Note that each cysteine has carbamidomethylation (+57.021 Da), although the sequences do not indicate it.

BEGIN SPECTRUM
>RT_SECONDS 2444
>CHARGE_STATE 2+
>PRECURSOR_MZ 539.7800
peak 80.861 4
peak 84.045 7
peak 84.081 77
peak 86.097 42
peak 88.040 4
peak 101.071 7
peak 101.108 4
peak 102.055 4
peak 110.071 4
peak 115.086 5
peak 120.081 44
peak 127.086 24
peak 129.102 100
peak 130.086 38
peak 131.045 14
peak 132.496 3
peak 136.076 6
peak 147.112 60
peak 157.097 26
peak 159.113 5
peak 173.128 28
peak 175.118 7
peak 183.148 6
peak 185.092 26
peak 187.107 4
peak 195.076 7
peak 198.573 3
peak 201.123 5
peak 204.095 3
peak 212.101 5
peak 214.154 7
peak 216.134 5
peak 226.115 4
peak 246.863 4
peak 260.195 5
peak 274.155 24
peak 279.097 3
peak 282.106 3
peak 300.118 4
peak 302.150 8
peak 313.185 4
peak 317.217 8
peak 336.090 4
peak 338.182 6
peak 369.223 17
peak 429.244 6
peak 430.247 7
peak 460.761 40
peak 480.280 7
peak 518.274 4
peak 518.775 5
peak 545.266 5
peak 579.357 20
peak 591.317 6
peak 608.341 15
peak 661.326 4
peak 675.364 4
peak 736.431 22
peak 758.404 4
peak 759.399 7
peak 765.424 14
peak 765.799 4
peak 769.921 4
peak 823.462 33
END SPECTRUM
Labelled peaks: {"y(1)-H2O": 129.10, "imm. K-NH3": 84.08, "y(1)": 147.11, "imm. L/I": 86.10, "y(8)^2": 460.76, "y(1)-NH3": 130.09, "y(7)": 823.46, "y(6)": 736.43, "y(5)": 608.34, "a(1)": 131.05, "y(3)": 317.22, "imm. Q-NH3": 84.05, "imm. Q": 101.07, "y(4)": 480.28, "imm. Y": 136.08, "y(5)-NH3": 591.32, "y(2)": 260.20, "PSK internal": 313.19, "imm. D": 88.04, "imm. K": 101.11, "PSKQYG internal": 661.33}
First choice: (+43.01)-DPSKQYGLK
Confidence in the match: confident, 99%
Runners-up: none in contention
Modified residues: carbamylation on the N-terminus | Theoretical neutral mass: 1077.5455 Da | Intensity explained: 56% | Protein match: Proliferation-associated protein 2G4 (PA2G4, Q9UQ80) | Location: 250-258 | Taxon: Homo sapiens | Residues whose order the peaks leave open: none

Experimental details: The sample originates from Homo sapiens. Recorded for this sample: material: cultured cells; fraction: HILIC fraction 12. Proteins were cut into peptides with trypsin. Fragmentation | HCD.